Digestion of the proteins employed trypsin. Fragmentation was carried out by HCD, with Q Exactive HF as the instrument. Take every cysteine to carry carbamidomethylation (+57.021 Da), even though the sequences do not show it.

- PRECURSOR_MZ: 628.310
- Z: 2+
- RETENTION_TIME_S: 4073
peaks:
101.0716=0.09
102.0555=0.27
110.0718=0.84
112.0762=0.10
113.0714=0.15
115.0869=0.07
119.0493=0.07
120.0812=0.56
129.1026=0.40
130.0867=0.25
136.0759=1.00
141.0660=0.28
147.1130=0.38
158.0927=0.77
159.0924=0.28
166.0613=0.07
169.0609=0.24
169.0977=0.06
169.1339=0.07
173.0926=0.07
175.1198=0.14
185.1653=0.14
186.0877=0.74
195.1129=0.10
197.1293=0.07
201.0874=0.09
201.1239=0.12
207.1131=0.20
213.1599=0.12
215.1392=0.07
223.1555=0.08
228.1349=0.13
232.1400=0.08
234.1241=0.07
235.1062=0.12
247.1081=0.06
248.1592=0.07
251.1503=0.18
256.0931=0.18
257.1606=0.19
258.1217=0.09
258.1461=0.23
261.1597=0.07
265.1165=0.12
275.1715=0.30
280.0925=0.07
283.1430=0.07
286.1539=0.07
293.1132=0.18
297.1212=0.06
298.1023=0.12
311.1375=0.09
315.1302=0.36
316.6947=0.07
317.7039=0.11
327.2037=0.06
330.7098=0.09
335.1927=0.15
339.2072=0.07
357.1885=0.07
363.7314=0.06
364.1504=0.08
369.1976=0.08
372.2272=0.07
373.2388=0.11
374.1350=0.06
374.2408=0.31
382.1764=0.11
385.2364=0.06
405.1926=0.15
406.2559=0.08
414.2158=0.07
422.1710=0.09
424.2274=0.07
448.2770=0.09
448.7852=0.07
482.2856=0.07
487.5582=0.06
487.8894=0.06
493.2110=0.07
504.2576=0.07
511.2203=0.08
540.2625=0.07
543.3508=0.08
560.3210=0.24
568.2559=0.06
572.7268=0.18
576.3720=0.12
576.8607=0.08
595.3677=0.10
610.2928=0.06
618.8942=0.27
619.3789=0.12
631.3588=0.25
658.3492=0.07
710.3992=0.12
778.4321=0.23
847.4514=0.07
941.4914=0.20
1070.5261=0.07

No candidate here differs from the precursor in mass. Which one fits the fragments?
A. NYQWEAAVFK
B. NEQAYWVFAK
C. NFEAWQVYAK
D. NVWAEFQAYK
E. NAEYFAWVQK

NAEYFAWVQK, labeled E. The b and y ions that match come to 1 for A, 1 for B, 1 for C, 1 for D and 10 for E.

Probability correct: 99%
Peak identities:
  147.1130 y1
  275.1715 y2
  374.2408 y3
  560.3210 y4
  631.3588 y5
  778.4321 y6
  941.4914 y7
  1070.5261 y8
  186.0877 b2
  315.1302 b3
  129.1026 y1-H2O
  130.0867 y1-NH3
  257.1606 y2-H2O
  258.1461 y2-NH3
  169.0609 b2-NH3
  297.1212 b3-H2O
  298.1023 b3-NH3
  158.0927 a2
  173.0926 internal AE-CO
  201.0874 internal AE
  228.1349 internal VQ
  265.1165 internal EY-CO
  283.1430 internal YF-CO
  286.1539 internal WV
  293.1132 internal EY
  311.1375 internal YF
  364.1504 internal AEY
  382.1764 internal YFA
  405.1926 internal FAW
  414.2158 internal WVQ
  511.2203 internal AEYF
  568.2559 internal YFAW
  101.0716 immonium Q
  102.0555 immonium E
  120.0812 immonium F
  136.0759 immonium Y
  159.0924 immonium W